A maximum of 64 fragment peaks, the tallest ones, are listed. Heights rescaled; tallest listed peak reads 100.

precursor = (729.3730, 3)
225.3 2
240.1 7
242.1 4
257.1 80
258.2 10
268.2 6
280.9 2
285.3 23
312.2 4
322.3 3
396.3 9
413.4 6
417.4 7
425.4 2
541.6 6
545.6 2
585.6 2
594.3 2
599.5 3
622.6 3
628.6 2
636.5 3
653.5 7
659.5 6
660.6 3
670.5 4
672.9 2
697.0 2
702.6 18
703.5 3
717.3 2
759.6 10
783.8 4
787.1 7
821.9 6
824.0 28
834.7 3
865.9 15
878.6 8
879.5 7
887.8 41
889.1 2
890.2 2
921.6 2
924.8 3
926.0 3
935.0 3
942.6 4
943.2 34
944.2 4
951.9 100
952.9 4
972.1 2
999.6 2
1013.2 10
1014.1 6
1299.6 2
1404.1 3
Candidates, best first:
1. RKPETSFWEKNLEEQHK, very likely, 85%
Modifications: none
Chemical formula: C97H148N28O30
Monoisotopic mass: 2185.0916 Da
Mass error: +2.5 ppm
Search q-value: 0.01
Measured neutral mass: 2185.097 Da
Order not fixed by the main ion series: R1-K2, P3-N11, Q15-K17
Labelled peaks:
225.3 2 [unassigned]
240.1 7 [unassigned]
242.1 4 [unassigned]
257.1 80 [a2]
258.2 10 [unassigned]
268.2 6 [b2-NH3]
280.9 2 [unassigned]
285.3 23 [b2]
312.2 4 [unassigned]
322.3 3 [unassigned]
396.3 9 [unassigned]
413.4 6 [unassigned]
417.4 7 [unassigned]
425.4 2 [unassigned]
541.6 6 [y4]
545.6 2 [unassigned]
585.6 2 [unassigned]
594.3 2 [unassigned]
599.5 3 [unassigned]
622.6 3 [unassigned]
628.6 2 [unassigned]
636.5 3 [b10-H2O^2]
653.5 7 [unassigned]
659.5 6 [unassigned]
660.6 3 [unassigned]
670.5 4 [y5]
672.9 2 [unassigned]
697.0 2 [unassigned]
702.6 18 [b11^2]
703.5 3 [unassigned]
717.3 2 [unassigned]
759.6 10 [unassigned]
783.8 4 [unassigned]
787.1 7 [unassigned]
821.9 6 [unassigned]
824.0 28 [unassigned]
834.7 3 [unassigned]
865.9 15 [unassigned]
878.6 8 [unassigned]
879.5 7 [unassigned]
887.8 41 [b14^2]
889.1 2 [unassigned]
890.2 2 [unassigned]
921.6 2 [unassigned]
924.8 3 [unassigned]
926.0 3 [unassigned]
935.0 3 [unassigned]
942.6 4 [y15-H2O^2]
943.2 34 [b15-H2O^2 or y15-NH3^2]
944.2 4 [unassigned]
951.9 100 [y15^2]
952.9 4 [unassigned]
972.1 2 [unassigned]
999.6 2 [unassigned]
1013.2 10 [unassigned]
1014.1 6 [unassigned]
1299.6 2 [unassigned]
1404.1 3 [unassigned]

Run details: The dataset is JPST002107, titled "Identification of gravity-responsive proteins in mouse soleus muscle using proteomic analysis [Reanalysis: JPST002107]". Source organism: Mus musculus. Proteins were proteolysed with trypsin. The peptide ions were fragmented by CID; the mass spectrometer was LTQ Orbitrap Elite. Fragments were measured at unit resolution, so match them within 0.5 m/z.